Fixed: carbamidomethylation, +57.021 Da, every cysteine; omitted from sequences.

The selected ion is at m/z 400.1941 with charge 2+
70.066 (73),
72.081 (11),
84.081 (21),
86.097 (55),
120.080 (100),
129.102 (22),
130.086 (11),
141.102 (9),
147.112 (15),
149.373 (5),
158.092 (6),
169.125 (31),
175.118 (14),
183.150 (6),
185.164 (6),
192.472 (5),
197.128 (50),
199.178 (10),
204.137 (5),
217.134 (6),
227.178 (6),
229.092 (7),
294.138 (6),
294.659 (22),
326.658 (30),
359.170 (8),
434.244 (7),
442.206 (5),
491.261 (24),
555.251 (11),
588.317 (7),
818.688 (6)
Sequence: FPGGFM[Oxidation]K, secure
PTMs: oxidation on M6
Formula: C38H54N8O9S
Precursor error: +0.3 ppm
Matched intensity: 58%
Bond coverage: 4 of 6
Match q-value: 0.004
Protein's organism: Streptococcus pneumoniae
Order not shown by the fragments: F5-M6
Fragment assignments:
70.066 (73) "immonium P",
72.081 (11) "?",
84.081 (21) "immonium K-NH3",
86.097 (55) "?",
120.080 (100) "immonium F",
129.102 (22) "y(1)-H2O+",
130.086 (11) "y(1)-NH3+",
141.102 (9) "?",
147.112 (15) "y(1)+",
149.373 (5) "?",
158.092 (6) "?",
169.125 (31) "?",
175.118 (14) "?",
183.150 (6) "?",
185.164 (6) "?",
192.472 (5) "?",
197.128 (50) "?",
199.178 (10) "?",
204.137 (5) "?",
217.134 (6) "a(2)+",
227.178 (6) "?",
229.092 (7) "?",
294.138 (6) "?",
294.659 (22) "y(6)-CH4SO++",
326.658 (30) "y(6)++",
359.170 (8) "b(4)+",
434.244 (7) "?",
442.206 (5) "?",
491.261 (24) "y(5)-CH4SO+",
555.251 (11) "y(5)+",
588.317 (7) "y(6)-CH4SO+",
818.688 (6) "?"

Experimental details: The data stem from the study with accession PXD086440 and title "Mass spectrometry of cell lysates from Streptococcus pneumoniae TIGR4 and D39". The study covers Streptococcus pneumoniae TIGR4 and Streptococcus pneumoniae D39. Conditions of this sample: strain: TIGR4; genotype: wild type; material: cell lysate; extract: size-exclusion fractions 4-5, >10 kDa, SDS-PAGE band. The protease here was trypsin. Acquired on Q Exactive HF.